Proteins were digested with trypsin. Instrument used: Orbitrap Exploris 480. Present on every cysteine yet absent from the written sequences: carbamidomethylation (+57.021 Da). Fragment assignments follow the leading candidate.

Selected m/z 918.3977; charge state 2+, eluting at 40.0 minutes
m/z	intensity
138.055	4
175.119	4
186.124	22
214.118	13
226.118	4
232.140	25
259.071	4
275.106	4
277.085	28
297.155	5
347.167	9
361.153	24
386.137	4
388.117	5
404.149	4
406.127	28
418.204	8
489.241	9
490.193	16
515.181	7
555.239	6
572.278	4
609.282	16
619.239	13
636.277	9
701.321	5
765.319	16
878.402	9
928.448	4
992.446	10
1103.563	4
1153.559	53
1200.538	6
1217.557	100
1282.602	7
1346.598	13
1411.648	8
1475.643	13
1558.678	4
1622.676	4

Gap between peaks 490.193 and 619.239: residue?
The gap is 129.046, which matches glutamate (E), residue mass 129.043.

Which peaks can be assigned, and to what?
m/z 1217.557: y11
m/z 1153.559: y11-CH4SO
m/z 406.127: M(+15.99)EE internal
m/z 277.085: M(+15.99)E internal
m/z 232.140: y2
m/z 361.153: b3
m/z 186.124: a2
m/z 490.193: b4
m/z 765.319: y7
m/z 609.282: y11²⁺
m/z 214.118: b2
m/z 1346.598: y12
m/z 619.239: b5
m/z 1475.643: y13
m/z 992.446: y9
m/z 347.167: y3
m/z 878.402: y8
m/z 636.277: y6
m/z 489.241: y5
m/z 418.204: y4
m/z 1411.648: y13-CH4SO
m/z 1282.602: y12-CH4SO
m/z 555.239: b5-CH4SO
m/z 701.321: y7-CH4SO
m/z 388.117: M(+15.99)EE-H2O internal
m/z 297.155: b3-CH4SO
m/z 1558.678: y14-CH4SO
m/z 928.448: y9-CH4SO
m/z 175.119: y1
m/z 1622.676: y14
m/z 226.118: PQ internal
m/z 572.278: y6-CH4SO

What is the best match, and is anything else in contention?
NVM(+15.99)EEPQNLEM(+15.99)AADGR
Match confidence: 0.99

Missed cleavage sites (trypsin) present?
Missed sites: 0.

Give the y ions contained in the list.
y1, y2, y3, y4, y5, y6, y7, y8, y9, y11, y12, y13 and y14.